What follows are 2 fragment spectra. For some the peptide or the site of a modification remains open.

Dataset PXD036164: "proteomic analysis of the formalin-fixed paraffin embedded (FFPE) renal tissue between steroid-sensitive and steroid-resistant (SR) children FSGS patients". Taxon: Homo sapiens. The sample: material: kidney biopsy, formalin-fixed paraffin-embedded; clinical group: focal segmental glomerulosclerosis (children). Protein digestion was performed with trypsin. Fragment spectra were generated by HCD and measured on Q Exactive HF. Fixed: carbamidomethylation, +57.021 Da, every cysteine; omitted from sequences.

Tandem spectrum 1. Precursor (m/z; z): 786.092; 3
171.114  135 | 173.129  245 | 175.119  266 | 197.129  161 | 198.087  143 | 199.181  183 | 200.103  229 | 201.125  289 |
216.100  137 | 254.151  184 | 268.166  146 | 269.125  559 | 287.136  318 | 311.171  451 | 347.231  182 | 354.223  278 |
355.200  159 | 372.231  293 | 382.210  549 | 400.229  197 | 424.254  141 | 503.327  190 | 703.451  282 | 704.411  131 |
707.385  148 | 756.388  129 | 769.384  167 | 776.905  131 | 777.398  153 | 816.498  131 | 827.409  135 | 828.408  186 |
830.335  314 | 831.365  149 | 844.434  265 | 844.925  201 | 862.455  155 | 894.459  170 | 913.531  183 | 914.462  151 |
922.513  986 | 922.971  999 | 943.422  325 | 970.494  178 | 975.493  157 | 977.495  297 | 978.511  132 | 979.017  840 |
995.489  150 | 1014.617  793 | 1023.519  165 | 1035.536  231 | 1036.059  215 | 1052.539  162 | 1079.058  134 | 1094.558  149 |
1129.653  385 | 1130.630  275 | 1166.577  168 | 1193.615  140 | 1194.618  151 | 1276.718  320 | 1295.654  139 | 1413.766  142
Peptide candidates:
1. AGASIIGVNCHFDPTISLK(+27.99)TVK (confidence 75%)
2. AGASIIGVNCHFDPTISLKTVK(+27.99) (confidence 10%)
Neutral mass: 2355.254 Da
Fragment annotation under the best match: internal-GAS-H2O at 198.087, b3+ at 200.103, internal-GAS at 216.100, b4-H2O+ at 269.125, b4+ at 287.136, y3+ at 347.231, b5-H2O+ at 382.210, y4+ at 503.327, y12++ at 707.385, b16++ at 827.409, y14++ at 844.434, y17-NH3++ at 970.494, y17++ at 979.017, y9+ at 1014.617, y18++ at 1035.536, y19++ at 1079.058, y10+ at 1129.653, y11+ at 1276.718, y12+ at 1413.766

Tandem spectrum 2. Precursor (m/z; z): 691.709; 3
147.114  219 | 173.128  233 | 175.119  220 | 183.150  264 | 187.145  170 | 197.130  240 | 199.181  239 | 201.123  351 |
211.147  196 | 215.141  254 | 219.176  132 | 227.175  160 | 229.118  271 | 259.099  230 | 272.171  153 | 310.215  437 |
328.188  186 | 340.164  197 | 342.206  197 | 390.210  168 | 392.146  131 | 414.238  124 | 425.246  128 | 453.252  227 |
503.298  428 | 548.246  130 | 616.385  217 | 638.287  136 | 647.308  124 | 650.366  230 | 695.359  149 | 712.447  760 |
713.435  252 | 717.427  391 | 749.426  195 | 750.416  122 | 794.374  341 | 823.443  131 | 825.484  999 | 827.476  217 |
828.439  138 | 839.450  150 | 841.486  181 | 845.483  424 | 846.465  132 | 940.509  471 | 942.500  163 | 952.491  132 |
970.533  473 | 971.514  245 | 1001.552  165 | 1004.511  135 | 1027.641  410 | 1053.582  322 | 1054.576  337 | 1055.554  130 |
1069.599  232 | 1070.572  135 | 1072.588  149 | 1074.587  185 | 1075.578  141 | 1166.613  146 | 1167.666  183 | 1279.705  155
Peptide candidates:
1. VFDEFK(+27.99)PLVEEPQNLIK (confidence 70%)
2. (+27.99)-VFDEFKPLVEEPQNLIK (confidence 15%)
Neutral mass: 2072.105 Da
Fragment annotation under the best match: y1+ at 147.114, y3++ at 187.145, b5+ at 638.287, y6+ at 712.447, b6+ at 794.374, y7+ at 841.486, y8+ at 970.533, b8+ at 1004.511, y9+ at 1069.599, y11+ at 1279.705